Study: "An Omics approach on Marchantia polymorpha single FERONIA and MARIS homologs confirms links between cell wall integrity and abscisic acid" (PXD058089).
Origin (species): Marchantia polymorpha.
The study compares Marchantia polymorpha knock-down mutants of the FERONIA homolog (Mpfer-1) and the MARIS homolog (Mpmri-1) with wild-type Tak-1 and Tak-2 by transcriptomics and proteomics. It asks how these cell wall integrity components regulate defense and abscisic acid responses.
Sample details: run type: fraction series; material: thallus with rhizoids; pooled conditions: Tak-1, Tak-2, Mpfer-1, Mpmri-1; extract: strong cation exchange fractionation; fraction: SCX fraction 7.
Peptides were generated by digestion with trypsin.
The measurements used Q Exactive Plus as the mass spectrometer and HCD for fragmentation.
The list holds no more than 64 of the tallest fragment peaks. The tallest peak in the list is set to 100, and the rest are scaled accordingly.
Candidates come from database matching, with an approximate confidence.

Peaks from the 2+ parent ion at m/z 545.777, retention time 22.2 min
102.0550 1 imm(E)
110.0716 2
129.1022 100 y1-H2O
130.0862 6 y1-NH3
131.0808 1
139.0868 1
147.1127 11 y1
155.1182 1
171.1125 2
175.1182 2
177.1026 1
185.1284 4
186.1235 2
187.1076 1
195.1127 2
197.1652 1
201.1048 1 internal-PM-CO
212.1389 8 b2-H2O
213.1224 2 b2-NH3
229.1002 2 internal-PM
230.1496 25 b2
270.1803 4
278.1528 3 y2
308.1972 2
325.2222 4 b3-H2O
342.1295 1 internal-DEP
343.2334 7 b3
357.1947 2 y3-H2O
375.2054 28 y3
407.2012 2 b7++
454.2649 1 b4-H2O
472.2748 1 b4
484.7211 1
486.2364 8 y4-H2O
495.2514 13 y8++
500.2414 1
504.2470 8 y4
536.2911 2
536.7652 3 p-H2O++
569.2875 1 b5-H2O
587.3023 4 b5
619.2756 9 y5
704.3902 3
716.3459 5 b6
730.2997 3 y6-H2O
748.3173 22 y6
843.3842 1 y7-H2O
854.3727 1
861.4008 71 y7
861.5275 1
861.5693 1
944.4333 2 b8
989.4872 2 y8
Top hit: TKLEDEPMK [99%]
Theoretical neutral mass: 1089.5376 Da
Explained intensity: 91%
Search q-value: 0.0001
Protein match: Ferredoxin--nitrite reductase, chloroplastic (Mp_3g24720, A0AAF6B4F9)
Location: 112-120
Neutral mass: 1089.539 Da